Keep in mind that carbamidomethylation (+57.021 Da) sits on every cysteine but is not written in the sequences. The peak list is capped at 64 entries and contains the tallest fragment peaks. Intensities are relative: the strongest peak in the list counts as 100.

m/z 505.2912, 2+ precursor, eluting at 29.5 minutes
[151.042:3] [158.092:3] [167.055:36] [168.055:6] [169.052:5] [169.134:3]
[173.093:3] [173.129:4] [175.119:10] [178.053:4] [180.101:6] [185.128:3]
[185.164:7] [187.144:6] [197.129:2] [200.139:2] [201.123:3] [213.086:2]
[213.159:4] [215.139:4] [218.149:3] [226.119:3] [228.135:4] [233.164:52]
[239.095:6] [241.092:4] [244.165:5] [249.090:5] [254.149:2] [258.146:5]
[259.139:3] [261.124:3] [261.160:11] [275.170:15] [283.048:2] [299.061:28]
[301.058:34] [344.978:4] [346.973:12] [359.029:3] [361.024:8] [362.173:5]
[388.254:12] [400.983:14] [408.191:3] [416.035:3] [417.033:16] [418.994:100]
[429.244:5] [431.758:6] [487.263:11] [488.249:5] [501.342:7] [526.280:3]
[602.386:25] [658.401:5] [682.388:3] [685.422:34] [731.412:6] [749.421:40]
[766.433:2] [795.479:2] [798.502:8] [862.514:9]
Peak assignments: 233.164 is a2+; 749.421 is y7+; 685.422 is y7-CH4SO+; 602.386 is y6+; 275.170 is y3+; 388.254 is y4+; 261.160 is b2+; 862.514 is y8+; 798.502 is y8-CH4SO+; 501.342 is y5+; 731.412 is y7-H2O+; 431.758 is y8++; 258.146 is y3-NH3+; 362.173 is internal LM[+15.9949]T; 201.123 is y2-NH3+; 408.191 is b3+; 218.149 is y2+; 200.139 is y2-H2O+
Peptide call: FLM[+15.9949]TLLGAK (confidence 99%)
Molecular formula: C47H80N10O12S
Theoretical neutral mass: 1008.5678 Da
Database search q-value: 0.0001
Measured neutral mass: 1008.568 Da
Stretches of unproven order: A8-K9

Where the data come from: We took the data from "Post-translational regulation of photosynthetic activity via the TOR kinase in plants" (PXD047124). The sample was sourced from Nicotiana benthamiana. Sample details: material: leaf; treatment: biotin labelling; extract: streptavidin enrichment of biotinylated proteins. The protein sample was treated with trypsin for digestion. Run on Q Exactive, fragmented with HCD.